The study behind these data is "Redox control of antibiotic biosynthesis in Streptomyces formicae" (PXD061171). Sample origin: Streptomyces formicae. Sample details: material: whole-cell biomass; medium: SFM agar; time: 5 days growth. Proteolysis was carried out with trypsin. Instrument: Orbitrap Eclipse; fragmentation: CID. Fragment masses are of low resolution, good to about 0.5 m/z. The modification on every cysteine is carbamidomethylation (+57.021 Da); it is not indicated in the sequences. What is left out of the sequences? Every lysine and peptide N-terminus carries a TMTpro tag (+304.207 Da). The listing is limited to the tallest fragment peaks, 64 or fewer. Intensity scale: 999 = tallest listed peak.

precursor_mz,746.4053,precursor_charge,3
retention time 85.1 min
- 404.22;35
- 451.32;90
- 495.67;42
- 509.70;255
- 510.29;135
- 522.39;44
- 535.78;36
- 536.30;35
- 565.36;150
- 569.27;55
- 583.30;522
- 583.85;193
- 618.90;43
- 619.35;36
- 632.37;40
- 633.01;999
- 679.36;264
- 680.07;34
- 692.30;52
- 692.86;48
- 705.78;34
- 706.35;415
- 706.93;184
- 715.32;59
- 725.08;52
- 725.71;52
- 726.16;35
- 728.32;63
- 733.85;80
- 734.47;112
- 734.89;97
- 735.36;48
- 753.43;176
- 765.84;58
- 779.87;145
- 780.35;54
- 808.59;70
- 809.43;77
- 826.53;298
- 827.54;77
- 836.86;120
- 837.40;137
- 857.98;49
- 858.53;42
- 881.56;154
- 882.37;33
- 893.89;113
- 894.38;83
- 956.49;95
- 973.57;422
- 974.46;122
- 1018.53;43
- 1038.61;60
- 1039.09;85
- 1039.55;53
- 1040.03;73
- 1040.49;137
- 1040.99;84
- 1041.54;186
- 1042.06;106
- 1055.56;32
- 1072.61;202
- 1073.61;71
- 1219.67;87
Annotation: y1 451.32; y2 565.36; y4 826.53; y5 973.57; y6 1072.61; y7 1219.67; b1 404.22; b4 753.43; b5 881.56; b6 1018.53; b6²⁺ 509.70; b7²⁺ 583.30; b8²⁺ 633.01; b9²⁺ 706.35; b10²⁺ 779.87; b11²⁺ 837.40; b12²⁺ 893.89; y4-NH3 809.43; y5-NH3 956.49; y6-NH3 1055.56; y3 or y8²⁺ 679.36; y4 iso1 827.54; b5 iso1 882.37; y5 iso1 974.46; y6 iso1 1073.61
Proposed peptide: VFSDQHFVFFNNK (secure, 99%)
PTMs: only the fixed ones
Elemental formula: C94[13C]14H155N21[15N]4O26
Calculated mass: 2236.1926 Da
Mass error: +0.6 ppm
Cleavages seen: 10 of 12
From protein: Tellurium resistance protein TerD (KY5_3687, A0A291QB67)
Protein positions: 54-66
Species: Streptomyces formicae
Order not shown by the fragments: F2-D4